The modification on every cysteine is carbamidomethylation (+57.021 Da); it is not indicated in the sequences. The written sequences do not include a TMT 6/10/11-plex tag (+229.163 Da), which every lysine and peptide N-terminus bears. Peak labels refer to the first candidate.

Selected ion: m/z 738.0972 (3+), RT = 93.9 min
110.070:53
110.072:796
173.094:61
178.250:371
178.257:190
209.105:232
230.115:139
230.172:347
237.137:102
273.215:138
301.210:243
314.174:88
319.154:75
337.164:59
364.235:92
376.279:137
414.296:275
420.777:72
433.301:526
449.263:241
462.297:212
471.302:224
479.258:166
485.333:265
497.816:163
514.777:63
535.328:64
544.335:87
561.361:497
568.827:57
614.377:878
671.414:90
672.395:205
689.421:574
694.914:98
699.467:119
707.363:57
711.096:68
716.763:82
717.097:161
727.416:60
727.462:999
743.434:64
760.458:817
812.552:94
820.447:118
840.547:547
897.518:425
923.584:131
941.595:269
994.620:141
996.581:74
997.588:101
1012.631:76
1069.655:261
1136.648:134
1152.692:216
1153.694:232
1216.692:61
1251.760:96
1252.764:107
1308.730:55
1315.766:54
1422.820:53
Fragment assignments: 376.279 y(1)+ +K | 433.301 y(2)+ +G | 561.361 y(3)+ +Q | 689.421 y(4)+ +Q | 760.458 y(5)+ +A | 897.518 y(6)+ +H | 449.263 y(6)++ | 996.581 y(7)+ +V | 301.210 b(1)+ +A | 414.296 b(2)+ +I | 485.333 b(3)+ +A | 614.377 b(4)+ +E | 727.462 b(5)+ +L | 840.547 b(6)+ +I | 941.595 b(7)+ +T | 1012.631 b(8)+ +A | 1069.655 b(9)+ +G | 1216.692 b(10)+ +M[Oxidation] | 1315.766 b(11)+ +V | 544.335 y(3)-NH3+ | 671.414 y(4)-H2O+ | 672.395 y(4)-NH3+ | 743.434 y(5)-NH3+ | 1136.648 y(9)-CH4SO+ | 1308.730 y(11)-CH4SO+ | 923.584 b(7)-H2O+ | 994.620 b(8)-H2O+ | 1152.692 b(10)-CH4SO+ | 1251.760 b(11)-CH4SO+ | 273.215 a(1)+ | 699.467 a(5)+ | 812.552 a(6)+ | 716.763 parent-CH4SO+++ | 173.094 internal-TA | 209.105 internal-HA | 230.115 internal-TAG | 237.137 internal-VH | 314.174 internal-IAE | 337.164 internal-HAQ | 110.072 imm(H) | 230.172 cleaved tag | 717.097 parent-CH4SO+++ iso1 | 1153.694 b(10)-CH4SO+ iso1 | 1252.764 b(11)-CH4SO+ iso1
Putative peptide: AIAELITAGM[Oxidation]VHAQQGK
Probability: 0.99
Chemical formula: C91[13C]8H168N24[15N]2O28S | Calculated mass: 2211.2451 Da | Precursor error: +11.1 ppm | Backbone bonds with an ion: 16 of 16 | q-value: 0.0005 | Protein: Transcriptional regulator, GntR family (Dhaf_2930, B8FYN0) | Taxon: Desulfitobacterium hafniense | Observed mass: 2211.270 Da | Order not fixed by the main ion series: none

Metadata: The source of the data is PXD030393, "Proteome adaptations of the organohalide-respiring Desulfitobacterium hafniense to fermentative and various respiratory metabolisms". Source organism: Desulfitobacterium hafniense DCB-2. Digestion: trypsin. Spectra were recorded on Orbitrap Fusion Lumos using HCD fragmentation.